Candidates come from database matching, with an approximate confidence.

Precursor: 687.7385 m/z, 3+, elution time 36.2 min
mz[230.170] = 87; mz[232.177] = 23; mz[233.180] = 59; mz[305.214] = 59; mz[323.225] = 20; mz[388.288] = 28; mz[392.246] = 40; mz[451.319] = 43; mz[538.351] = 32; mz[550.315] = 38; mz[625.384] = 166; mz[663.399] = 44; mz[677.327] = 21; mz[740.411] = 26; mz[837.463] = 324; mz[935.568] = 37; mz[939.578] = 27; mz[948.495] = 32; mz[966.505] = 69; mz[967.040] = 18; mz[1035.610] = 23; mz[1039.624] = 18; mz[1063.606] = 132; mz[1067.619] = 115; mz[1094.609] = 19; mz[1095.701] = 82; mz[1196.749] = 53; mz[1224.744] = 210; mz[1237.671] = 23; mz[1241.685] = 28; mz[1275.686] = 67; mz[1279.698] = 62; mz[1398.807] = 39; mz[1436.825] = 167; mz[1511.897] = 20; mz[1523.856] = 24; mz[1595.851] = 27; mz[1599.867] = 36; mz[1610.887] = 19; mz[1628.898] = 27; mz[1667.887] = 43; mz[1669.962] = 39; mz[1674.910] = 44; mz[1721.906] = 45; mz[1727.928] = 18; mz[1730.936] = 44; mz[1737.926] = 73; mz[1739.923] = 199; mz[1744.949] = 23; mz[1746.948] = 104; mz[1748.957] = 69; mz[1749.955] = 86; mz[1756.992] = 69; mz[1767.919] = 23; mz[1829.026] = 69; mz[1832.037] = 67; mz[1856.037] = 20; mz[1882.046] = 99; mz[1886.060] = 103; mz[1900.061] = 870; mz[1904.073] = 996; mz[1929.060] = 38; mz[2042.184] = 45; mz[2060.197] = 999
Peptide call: (+304.21)-SGTLK(+304.21)EPDSSK(+304.21)
Match probability: 99%
Not ruled out: nothing close
Formula: C71[13C]21H156N16[15N]6O29 | Error: +0.1 ppm | Cleavages seen: 9 of 10 | Source protein: Synapsin-2 (Syn2, Q63537) | Residues: 438-448 | Protein's organism: Rattus norvegicus
What each peak is: 305.214 -> tag ion, 392.246 -> b1, 451.319 -> y1, 538.351 -> y2, 550.315 -> b3, 625.384 -> y3, 663.399 -> b4, 740.411 -> y4, 837.463 -> y5, 948.495 -> y6-H2O, 966.505 -> y6, 1095.701 -> b5, 1196.749 -> a6, 1224.744 -> b6, 1398.807 -> y7, 1436.825 -> b8, 1511.897 -> y8, 1523.856 -> b9, 1610.887 -> b10, 1669.962 -> y10

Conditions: The sample was sourced from Rattus norvegicus. Sample details: material: hippocampus; time: aged (70 weeks old at start); tmt mix: ethanol gavage and water gavage rats; fraction: 6. The proteins had been digested by trypsin. Data were collected on Q Exactive HF.